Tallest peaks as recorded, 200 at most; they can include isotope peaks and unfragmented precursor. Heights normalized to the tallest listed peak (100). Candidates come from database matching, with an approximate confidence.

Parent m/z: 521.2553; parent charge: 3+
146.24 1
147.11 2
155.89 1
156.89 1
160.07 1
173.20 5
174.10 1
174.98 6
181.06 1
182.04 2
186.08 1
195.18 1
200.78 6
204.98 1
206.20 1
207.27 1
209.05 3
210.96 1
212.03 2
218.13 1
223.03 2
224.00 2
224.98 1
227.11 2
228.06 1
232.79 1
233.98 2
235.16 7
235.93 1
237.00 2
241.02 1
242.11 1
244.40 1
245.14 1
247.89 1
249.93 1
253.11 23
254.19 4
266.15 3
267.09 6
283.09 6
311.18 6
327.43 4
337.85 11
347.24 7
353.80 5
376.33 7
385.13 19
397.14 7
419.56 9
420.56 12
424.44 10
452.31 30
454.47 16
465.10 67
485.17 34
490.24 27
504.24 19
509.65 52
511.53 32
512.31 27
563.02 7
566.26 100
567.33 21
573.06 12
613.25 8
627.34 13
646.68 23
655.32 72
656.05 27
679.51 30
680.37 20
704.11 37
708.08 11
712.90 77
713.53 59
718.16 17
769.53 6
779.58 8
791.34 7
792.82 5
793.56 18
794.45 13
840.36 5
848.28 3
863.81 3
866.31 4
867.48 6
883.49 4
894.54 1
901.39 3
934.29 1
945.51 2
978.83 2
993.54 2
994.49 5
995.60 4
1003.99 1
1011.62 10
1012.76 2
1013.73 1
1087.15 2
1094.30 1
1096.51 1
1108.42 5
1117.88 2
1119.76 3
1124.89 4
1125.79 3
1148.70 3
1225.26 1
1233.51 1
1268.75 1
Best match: HDGKLW[Dioxidation]NLNNYR
Certainty: 0.90
Modifications: dioxidation on W6; Elemental formula: C68H100N22O21; Theoretical neutral mass: 1560.7433 Da; Error: +0.5 ppm; Bond coverage: 8 of 11; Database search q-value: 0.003; Protein match: Pre-mRNA-processing-splicing factor 8 (PRPF8, Q6P2Q9); Residues: 1460-1471; Species: Homo sapiens; Precursor neutral mass: 1560.744 Da
Ion assignments: 235.16 b2-H2O, 253.11 b2, 385.13 b6++, 452.31 y3, 490.24 b8-H2O++ or b8-NH3++, 563.02 y8++, 566.26 y4, 567.33 y4 isotope, 655.32 y10++, 679.51 y5, 704.11 y11-H2O++, 712.90 y11++, 769.53 b6, 793.56 y6, 883.49 b7, 1011.62 y7, 1012.76 y7 isotope

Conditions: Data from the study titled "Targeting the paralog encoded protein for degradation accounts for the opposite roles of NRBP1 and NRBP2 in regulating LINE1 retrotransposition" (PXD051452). The sample was taken from Homo sapiens. CHAPS lysis, anti-NRBP1/2 or IgG immunoprecipitation on Protein G Dynabeads, 4–12% Bis-Tris gel, in-gel trypsin digestion; nanoLC C18 on LTQ Orbitrap XL (TOP5) or Orbitrap Elite (TOP25), data-dependent acquisition. Sample details: strain: MCF-7; material: cells; extract: immunoprecipitate, in-gel trypsin digest. The peptides result from digestion with trypsin. Low-resolution MS/MS; allow 0.5 m/z on fragment masses.